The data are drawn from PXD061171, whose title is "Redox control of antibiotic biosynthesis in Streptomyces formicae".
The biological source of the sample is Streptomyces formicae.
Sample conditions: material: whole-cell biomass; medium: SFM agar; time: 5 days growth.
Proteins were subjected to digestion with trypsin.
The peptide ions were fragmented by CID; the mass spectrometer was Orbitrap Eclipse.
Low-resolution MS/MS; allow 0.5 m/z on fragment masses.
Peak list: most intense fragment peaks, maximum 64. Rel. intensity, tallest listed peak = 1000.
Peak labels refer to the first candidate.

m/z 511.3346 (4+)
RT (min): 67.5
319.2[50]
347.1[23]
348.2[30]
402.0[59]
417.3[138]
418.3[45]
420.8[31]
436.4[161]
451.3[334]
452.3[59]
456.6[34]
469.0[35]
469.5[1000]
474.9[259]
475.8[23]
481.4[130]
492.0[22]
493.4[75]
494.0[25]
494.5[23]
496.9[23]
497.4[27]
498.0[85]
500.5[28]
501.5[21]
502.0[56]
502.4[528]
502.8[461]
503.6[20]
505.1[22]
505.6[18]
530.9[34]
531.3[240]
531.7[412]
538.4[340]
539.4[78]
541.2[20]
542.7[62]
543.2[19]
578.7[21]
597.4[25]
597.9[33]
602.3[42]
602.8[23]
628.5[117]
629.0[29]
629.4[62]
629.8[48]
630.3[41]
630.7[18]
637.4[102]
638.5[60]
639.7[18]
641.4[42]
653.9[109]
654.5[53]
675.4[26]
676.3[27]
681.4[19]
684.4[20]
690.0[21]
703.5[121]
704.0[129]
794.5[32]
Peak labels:
* 451.3 = y1 +K[TMTpro]
* 538.4 = y2 +S
* 637.4 = y3 +V
* 703.5 = b9++
* 452.3 = y1 isotope
* 539.4 = y2 isotope
Candidate: [TMTpro]-K[TMTpro]AGSAVALVVSK[TMTpro]
Confidence: 90%
Modifications: a TMTpro tag on the N-terminus, a TMTpro tag on K1 and a TMTpro tag on K12 | Theoretical neutral mass: 2041.3081 Da | Precursor mass error: +0.6 ppm | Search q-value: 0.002 | Protein: non-specific serine/threonine protein kinase (KY5_2093, A0A291Q5U8) | Organism: Streptomyces formicae | Observed mass: 2041.309 Da | Order taken from the database: K1-V9